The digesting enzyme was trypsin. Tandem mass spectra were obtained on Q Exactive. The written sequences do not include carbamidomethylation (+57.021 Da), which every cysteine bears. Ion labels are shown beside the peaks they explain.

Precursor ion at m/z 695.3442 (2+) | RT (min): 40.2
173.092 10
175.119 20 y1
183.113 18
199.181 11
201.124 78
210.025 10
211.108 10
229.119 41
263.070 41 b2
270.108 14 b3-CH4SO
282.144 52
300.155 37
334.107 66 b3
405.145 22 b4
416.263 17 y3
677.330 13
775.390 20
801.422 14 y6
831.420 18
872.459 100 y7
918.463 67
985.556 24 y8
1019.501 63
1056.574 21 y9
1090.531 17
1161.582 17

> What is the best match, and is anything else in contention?
M[Oxidation]DAAIAQQEQIR
Conf.: 0.99

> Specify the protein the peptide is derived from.
protein-synthesizing GTPase (THAPS_7322, B5YNZ5, Thalassiosira pseudonana), residues 206 to 217.